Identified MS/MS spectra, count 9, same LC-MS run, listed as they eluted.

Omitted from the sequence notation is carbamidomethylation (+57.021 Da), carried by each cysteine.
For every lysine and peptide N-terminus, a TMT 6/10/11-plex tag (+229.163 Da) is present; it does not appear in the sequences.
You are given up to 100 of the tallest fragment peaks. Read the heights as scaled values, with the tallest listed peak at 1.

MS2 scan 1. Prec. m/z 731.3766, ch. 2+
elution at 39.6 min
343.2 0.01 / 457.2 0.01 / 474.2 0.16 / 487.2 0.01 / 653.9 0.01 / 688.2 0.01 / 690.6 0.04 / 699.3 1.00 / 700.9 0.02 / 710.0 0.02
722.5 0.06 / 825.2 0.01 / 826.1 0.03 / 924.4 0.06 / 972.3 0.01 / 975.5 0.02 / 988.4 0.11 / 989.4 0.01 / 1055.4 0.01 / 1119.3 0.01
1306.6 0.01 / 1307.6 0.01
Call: LM[Oxidation]FHVDNGAGR (0.99)
Source protein: Laminin subunit alpha-2 (LAMA2, P24043)
Organism: Homo sapiens
Annotation: 474.2 (y5), 988.4 (b6), 722.5 (p-H2O++), 989.4 (b6 iso1)

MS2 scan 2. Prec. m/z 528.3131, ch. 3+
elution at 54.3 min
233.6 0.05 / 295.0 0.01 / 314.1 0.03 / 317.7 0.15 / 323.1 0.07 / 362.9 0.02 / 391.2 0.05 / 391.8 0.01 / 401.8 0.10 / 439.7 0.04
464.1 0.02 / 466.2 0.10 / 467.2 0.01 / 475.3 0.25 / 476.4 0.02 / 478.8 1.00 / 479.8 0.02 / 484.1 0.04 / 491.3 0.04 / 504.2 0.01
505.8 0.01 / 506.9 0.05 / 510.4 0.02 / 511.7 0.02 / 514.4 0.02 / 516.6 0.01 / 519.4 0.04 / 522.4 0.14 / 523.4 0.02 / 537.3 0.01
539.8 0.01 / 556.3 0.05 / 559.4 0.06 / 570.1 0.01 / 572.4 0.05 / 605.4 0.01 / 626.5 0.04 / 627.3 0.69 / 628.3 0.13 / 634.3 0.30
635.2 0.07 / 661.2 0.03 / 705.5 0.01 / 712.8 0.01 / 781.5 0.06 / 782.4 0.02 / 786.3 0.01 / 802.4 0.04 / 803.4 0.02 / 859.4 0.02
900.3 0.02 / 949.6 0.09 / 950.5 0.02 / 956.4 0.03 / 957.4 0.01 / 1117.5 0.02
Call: AAALAPGPAPAPPPR (0.99)
Source protein: UPF0450 protein C17orf58 (C17orf58, Q2M2W7)
Organism: Homo sapiens
Annotation: 478.8 (y10++), 627.3 (b5), 634.3 (y6), 475.3 (b9++), 317.7 (y6++), 522.4 (p-H2O+++), 628.3 (b5 iso1), 401.8 (y8++), 466.2 (y4), 949.6 (b9), 635.2 (y6 iso1), 559.4 (b11++), 781.5 (b7), 556.3 (b4), 391.2 (b7++), 233.6 (y4++), 439.7 (b8++), 802.4 (y8), 956.4 (y10), 514.4 (y11++), 859.4 (y9), 950.5 (b9 iso1), 782.4 (b7 iso1), 803.4 (y8 iso1), 957.4 (y10 iso1), 467.2 (y4 iso1)

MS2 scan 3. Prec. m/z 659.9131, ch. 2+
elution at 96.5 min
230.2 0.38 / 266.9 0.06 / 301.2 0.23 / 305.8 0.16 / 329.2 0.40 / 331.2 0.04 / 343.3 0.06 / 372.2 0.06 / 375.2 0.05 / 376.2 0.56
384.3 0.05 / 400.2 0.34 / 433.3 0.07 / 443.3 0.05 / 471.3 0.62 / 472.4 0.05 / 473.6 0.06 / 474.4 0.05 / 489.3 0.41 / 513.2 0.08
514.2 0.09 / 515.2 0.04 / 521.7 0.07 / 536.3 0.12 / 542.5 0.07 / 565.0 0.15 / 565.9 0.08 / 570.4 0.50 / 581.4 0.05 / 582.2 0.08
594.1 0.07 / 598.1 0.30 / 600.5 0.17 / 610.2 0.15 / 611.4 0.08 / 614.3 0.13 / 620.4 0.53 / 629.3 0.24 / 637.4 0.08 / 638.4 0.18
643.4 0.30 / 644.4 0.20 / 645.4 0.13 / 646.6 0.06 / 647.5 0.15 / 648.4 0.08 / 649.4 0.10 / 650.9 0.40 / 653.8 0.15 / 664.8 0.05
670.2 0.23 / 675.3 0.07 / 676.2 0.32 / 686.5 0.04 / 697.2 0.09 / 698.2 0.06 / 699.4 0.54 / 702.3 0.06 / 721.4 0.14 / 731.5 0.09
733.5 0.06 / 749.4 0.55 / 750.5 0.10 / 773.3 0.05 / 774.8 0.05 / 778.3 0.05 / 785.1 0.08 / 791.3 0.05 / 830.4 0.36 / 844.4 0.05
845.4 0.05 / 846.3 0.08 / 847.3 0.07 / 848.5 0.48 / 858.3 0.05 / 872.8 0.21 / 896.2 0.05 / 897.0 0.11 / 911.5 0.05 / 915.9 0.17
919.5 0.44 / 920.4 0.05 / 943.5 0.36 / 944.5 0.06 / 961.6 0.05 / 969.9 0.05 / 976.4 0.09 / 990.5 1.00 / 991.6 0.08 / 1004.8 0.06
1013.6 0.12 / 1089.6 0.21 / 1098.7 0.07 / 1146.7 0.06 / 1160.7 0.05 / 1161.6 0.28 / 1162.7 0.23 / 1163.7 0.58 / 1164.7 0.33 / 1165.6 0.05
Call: VAAVEMLK (0.99)
Source protein: Unconventional myosin-Id (MYO1D, O94832)
Organism: Homo sapiens
Annotation: 990.5 (y7), 471.3 (b3), 376.2 (y1), 749.4 (y4), 699.4 (b5), 620.4 (y3), 570.4 (b4), 848.5 (y5), 919.5 (y6), 489.3 (y2), 329.2 (b1), 650.9 (p-H2O++), 830.4 (b6), 943.5 (b7), 400.2 (b2), 301.2 (a1), 750.5 (y4 iso1), 991.6 (y7 iso1), 944.5 (b7 iso1), 372.2 (a2), 920.4 (y6 iso1), 443.3 (a3), 375.2 (y4++)

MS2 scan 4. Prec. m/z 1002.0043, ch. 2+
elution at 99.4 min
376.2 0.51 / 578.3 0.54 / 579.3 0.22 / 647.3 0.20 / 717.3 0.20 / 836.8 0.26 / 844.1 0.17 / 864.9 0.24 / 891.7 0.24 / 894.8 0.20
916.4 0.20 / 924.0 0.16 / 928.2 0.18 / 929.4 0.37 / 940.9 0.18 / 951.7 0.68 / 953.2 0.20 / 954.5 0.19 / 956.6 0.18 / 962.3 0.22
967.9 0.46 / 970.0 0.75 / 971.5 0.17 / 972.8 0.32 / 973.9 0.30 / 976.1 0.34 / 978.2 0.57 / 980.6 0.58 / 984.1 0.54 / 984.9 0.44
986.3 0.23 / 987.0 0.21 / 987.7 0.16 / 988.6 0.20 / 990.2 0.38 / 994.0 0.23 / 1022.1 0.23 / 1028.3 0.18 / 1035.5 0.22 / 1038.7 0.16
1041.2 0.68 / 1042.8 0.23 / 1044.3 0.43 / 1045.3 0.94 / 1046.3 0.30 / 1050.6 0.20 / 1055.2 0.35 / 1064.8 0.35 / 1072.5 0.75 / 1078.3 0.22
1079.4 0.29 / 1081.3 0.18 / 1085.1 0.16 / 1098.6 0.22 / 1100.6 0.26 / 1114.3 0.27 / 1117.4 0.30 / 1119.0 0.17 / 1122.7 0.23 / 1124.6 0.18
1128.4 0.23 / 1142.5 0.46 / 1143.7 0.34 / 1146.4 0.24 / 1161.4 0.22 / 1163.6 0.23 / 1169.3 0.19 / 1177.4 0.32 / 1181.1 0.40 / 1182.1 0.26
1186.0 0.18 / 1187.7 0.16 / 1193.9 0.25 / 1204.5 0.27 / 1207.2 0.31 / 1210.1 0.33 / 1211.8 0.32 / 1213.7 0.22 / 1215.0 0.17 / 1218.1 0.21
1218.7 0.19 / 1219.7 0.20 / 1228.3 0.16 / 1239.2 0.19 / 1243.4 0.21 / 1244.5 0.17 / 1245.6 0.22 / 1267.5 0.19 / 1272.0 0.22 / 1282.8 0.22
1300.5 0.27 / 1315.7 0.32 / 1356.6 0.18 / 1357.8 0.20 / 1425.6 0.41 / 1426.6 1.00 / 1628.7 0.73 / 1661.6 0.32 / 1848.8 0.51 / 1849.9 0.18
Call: LWCATTSNFDSDK (0.90)
Source protein: Matrix metalloproteinase-9 (MMP9, P14780)
Organism: Homo sapiens
Annotation: 578.3 (y3), 376.2 (y1), 1142.5 (y8), 1425.6 (b10), 1143.7 (y8 iso1), 1146.4 (b8-NH3), 1163.6 (b8), 579.3 (y3 iso1), 962.3 (b6), 1243.4 (y9), 954.5 (y6), 1244.5 (y9 iso1)

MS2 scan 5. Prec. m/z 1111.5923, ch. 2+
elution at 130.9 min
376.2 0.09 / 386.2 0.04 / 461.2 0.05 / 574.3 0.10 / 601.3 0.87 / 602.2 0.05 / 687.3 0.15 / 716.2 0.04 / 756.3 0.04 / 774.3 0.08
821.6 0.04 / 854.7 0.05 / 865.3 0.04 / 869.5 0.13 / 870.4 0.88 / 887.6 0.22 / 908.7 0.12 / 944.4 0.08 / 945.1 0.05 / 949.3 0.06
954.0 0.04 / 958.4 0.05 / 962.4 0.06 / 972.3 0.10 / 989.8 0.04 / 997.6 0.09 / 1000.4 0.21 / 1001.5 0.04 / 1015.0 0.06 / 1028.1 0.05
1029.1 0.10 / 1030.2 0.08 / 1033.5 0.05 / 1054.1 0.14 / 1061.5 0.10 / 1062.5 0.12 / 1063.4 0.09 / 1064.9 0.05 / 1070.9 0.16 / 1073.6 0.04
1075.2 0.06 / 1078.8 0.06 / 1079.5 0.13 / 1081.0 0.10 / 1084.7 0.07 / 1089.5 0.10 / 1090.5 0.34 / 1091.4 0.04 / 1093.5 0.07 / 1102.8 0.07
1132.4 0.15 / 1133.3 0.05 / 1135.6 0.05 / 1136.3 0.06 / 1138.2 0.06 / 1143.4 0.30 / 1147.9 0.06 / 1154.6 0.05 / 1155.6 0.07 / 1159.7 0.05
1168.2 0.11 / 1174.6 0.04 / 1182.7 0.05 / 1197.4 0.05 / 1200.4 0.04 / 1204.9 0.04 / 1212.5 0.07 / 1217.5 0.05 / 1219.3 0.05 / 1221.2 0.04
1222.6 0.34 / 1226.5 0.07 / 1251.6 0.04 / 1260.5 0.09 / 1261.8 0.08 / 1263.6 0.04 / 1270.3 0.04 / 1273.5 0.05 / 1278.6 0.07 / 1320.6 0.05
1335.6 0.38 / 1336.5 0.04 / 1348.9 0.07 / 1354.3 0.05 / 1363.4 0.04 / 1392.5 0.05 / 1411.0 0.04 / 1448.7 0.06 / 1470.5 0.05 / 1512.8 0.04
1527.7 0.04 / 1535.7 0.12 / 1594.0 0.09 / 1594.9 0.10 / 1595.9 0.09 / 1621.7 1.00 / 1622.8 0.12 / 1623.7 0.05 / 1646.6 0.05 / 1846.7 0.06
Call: ACLISLGYDIGNDPQK (0.90)
Source protein: Isoform 3 of Alpha-actinin-1 (ACTN1, P12814-3)
Organism: Homo sapiens
Annotation: 1621.7 (b13), 870.4 (y6-NH3), 601.3 (y3), 1335.6 (y10), 1222.6 (b9), 887.6 (b6 or y6), 1000.4 (y7), 687.3 (b4), 869.5 (b6-H2O), 1622.8 (b13 iso1), 1535.7 (y12), 574.3 (b3), 1089.5 (b8-H2O), 376.2 (y1), 1260.5 (y9-H2O), 944.4 (b7), 774.3 (b5), 1278.6 (y9), 1448.7 (y11), 1846.7 (b15), 461.2 (b2), 602.2 (y3 iso1), 1001.5 (y7 iso1), 1336.5 (y10 iso1), 756.3 (b5-H2O)

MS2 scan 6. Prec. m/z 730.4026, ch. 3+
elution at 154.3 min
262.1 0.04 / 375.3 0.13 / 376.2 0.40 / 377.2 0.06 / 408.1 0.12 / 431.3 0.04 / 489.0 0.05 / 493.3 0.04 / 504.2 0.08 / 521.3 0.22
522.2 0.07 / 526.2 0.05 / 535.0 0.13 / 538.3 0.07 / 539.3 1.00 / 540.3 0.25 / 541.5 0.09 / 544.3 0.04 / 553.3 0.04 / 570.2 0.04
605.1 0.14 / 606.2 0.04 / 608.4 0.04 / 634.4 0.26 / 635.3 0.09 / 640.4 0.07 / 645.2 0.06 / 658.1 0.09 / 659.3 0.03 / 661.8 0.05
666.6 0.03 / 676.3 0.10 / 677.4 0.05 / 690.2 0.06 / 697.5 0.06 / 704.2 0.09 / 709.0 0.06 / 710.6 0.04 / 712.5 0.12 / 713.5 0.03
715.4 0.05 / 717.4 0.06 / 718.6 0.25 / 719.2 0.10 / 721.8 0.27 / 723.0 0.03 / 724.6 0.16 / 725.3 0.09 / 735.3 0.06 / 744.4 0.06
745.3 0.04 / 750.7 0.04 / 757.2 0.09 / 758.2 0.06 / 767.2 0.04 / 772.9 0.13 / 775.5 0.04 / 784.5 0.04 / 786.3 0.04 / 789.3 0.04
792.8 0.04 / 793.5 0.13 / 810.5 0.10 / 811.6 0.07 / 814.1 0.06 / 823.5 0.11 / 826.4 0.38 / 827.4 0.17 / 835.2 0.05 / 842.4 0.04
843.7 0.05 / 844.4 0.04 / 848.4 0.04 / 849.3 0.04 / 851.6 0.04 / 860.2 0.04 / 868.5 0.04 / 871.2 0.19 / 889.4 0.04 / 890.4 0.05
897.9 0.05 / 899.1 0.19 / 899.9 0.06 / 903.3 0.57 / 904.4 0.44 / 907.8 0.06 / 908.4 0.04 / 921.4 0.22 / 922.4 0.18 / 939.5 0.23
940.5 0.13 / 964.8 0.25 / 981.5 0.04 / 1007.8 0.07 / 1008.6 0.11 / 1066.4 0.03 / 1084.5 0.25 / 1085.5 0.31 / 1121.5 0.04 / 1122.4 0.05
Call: VLVVGLGNSGCDIATELSR (0.90)
Source protein: Flavin-containing monooxygenase 3 (FMO3, P31513)
Organism: Homo sapiens
Annotation: 634.4 (b11-H2O++), 964.8 (b17++), 899.1 (b16-H2O++), 724.6 (p-H2O+++), 605.1 (y5 or y11++), 535.0 (b9++), 375.3 (y3), 810.5 (b6), 676.3 (y6), 757.2 (b13++), 504.2 (y4), 640.4 (b4), 697.5 (b5), 661.8 (y12++), 677.4 (y6 iso1), 1121.5 (y10), 262.1 (y2), 981.5 (b8), 775.5 (y15++), 789.3 (y7)

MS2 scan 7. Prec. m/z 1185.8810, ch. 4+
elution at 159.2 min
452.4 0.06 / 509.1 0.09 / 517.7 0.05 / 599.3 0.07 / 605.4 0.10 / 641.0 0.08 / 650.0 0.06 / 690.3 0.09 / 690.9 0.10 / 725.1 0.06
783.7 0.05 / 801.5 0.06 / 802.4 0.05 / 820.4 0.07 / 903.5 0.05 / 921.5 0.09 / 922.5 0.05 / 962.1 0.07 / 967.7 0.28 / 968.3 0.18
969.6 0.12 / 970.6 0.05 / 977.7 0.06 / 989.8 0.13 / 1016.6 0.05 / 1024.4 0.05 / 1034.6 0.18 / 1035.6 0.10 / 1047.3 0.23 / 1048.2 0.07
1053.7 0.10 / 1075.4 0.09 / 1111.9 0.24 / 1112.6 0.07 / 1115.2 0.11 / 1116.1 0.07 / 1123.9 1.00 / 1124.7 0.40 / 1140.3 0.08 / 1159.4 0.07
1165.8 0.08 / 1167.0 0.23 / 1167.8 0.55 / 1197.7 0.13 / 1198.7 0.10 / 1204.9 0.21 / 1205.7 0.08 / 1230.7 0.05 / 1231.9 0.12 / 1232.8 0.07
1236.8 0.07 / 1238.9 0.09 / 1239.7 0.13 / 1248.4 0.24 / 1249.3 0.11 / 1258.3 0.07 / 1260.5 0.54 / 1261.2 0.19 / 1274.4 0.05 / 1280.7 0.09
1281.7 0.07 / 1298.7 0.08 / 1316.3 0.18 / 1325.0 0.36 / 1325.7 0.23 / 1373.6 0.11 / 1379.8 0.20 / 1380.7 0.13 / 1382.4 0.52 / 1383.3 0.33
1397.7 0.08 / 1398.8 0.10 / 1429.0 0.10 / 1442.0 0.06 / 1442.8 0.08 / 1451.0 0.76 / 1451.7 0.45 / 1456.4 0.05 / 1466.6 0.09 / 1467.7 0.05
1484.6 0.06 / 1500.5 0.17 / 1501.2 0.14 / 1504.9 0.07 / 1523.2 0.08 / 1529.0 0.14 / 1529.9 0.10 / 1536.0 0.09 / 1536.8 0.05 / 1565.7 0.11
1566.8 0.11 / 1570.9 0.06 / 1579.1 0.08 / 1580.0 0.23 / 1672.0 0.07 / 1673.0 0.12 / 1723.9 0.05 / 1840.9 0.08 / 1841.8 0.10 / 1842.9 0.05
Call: DLFSQTLYTVSVSAVHDEGESPPVTAQETTRPVPAPTNLK (0.99)
Source protein: Collagen alpha-1(XII) chain (COL12A1, Q99715)
Organism: Homo sapiens
Annotation: 1123.9 (y19++), 1451.0 (y25++), 1260.5 (y22++), 1382.4 (y24++), 1325.0 (y23++), 967.7 (y25+++), 1248.4 (b21++), 1111.9 (b18++), 1167.0 (y20++), 1047.3 (b17++ or y28-H2O+++), 1204.9 (b20++), 1379.8 (b10-H2O or y37+++), 1034.6 (b7), 1500.5 (y26++), 1197.7 (b8), 989.8 (b16++), 1231.9 (y21++), 1565.7 (b12-H2O), 1566.8 (b12-H2O iso1), 1035.6 (b7 iso1), 1198.7 (b8 iso1), 605.4 (b3), 1841.8 (b15 iso1), 1075.4 (y18++), 921.5 (b6), 1536.0 (y27++ or b27-H2O++), 1280.7 (b9-H2O), 1397.7 (b10), 1298.7 (b9), 1165.8 (y9), 1140.3 (b19++), 1840.9 (b15), 820.4 (b5), 801.5 (y5), 1484.6 (b11), 1016.6 (b7-H2O), 1723.9 (b14-H2O), 903.5 (b6-H2O), 922.5 (b6 iso1)

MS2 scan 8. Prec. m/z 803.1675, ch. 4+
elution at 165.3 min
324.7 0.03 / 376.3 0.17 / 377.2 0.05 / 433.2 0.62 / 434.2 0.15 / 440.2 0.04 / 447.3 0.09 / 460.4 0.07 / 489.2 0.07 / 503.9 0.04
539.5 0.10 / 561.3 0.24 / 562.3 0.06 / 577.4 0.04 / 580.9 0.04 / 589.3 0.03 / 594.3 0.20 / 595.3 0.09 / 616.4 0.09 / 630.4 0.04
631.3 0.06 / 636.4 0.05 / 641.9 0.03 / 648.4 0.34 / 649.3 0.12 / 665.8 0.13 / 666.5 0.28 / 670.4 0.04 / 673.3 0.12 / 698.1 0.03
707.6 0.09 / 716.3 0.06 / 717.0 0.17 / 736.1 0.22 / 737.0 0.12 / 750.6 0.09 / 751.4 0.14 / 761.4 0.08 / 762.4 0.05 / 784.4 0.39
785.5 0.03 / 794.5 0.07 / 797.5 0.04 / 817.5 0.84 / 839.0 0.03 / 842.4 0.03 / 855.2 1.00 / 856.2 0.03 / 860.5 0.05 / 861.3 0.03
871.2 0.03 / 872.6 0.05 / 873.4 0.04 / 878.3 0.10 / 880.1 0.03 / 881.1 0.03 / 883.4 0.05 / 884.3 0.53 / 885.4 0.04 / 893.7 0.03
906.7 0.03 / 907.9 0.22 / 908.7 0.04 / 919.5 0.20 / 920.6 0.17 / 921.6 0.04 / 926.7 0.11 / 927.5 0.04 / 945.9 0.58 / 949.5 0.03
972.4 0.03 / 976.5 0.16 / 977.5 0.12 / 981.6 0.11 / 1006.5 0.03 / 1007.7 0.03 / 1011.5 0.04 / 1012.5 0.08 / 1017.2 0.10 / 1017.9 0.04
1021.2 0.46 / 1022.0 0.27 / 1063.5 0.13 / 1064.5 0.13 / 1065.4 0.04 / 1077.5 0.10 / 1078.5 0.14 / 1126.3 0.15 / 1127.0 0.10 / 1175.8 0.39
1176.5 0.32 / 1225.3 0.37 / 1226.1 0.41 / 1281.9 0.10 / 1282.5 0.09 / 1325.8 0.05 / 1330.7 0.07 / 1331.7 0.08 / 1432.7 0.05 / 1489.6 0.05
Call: SAVEYNIFEGMECHGSPLVVISQGK (0.99)
Source protein: Dihydropyrimidinase-related protein 1 (CRMP1, Q14194)
Organism: Homo sapiens
Annotation: 433.2 (y2), 1021.2 (b16++), 1175.8 (b19++), 1225.3 (b20++), 648.4 (y4), 561.3 (y3), 717.0 (y12-H2O++), 376.3 (y1), 1126.3 (b18++), 434.2 (y2 iso1), 751.4 (a5), 649.3 (y4 iso1), 1281.9 (b21++), 1282.5 (b9), 616.4 (b4), 761.4 (y5 or b5-H2O), 562.3 (y3 iso1), 631.3 (y4-NH3), 860.5 (y6), 377.2 (y1 iso1), 630.4 (y4-H2O), 1006.5 (b7), 324.7 (y4++)

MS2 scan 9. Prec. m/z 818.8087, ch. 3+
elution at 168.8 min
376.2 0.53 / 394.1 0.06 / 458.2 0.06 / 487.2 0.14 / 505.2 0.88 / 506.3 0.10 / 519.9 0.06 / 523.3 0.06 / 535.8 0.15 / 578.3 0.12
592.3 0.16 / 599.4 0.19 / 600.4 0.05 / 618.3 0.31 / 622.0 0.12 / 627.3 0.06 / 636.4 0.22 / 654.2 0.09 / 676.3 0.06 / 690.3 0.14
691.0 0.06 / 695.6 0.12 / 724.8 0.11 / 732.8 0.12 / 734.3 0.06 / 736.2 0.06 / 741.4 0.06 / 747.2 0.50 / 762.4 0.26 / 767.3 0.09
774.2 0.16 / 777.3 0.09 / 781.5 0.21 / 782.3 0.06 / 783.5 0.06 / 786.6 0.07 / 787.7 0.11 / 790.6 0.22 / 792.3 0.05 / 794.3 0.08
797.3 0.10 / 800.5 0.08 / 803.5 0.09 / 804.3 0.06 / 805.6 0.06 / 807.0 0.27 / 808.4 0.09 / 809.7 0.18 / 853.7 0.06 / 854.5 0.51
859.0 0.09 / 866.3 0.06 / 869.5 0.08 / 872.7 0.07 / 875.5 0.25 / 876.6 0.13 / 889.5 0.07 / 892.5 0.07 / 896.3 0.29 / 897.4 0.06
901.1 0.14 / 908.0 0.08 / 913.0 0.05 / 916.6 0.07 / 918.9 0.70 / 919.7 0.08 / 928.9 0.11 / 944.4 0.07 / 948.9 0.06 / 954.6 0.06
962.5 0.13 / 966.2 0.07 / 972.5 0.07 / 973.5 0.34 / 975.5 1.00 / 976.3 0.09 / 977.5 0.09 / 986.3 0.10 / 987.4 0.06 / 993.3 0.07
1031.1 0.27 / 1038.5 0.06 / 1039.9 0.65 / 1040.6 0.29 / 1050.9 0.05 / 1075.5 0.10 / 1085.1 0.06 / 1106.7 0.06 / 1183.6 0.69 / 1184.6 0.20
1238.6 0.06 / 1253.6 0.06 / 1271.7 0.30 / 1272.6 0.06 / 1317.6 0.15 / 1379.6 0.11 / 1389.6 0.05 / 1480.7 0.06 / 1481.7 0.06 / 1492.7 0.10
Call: QLQYPNPLPVLSGAELEK (0.99)
Source protein: Vam6/Vps39-like protein (VPS39, Q96JC1)
Organism: Homo sapiens
Annotation: 975.5 (b16++), 505.2 (y2), 918.9 (b15++), 1183.6 (b8), 1039.9 (b17++), 376.2 (y1), 854.5 (b14++), 747.2 (b11++ or y4), 973.5 (b6), 618.3 (y3), 1271.7 (y10), 1031.1 (b17-H2O++), 762.4 (b4), 875.5 (y6), 636.4 (y10++), 790.6 (b12++), 781.5 (b12-H2O++), 1184.6 (b8 iso1), 599.4 (b3), 690.3 (b10++), 487.2 (y2-H2O or b6++), 876.6 (y6 iso1), 962.5 (y7), 1379.6 (b10), 928.9 (y15++), 1492.7 (b11), 1075.5 (y8), 506.3 (y2 iso1), 800.5 (y5-H2O), 944.4 (y7-H2O), 627.3 (y10-H2O++), 1272.6 (y10 iso1), 741.4 (y12++), 600.4 (b3 iso1)

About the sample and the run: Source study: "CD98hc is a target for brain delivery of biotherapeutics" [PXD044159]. The sample analysed here came from Homo sapiens. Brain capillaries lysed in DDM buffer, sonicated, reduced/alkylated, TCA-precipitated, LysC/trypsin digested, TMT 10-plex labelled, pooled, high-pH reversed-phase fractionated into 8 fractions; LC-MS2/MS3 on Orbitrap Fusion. The peptides come from proteins digested with trypsin. For these measurements the instrument was Orbitrap Fusion and fragmentation was done by CID. MS2 resolution: low (0.5 m/z tolerance).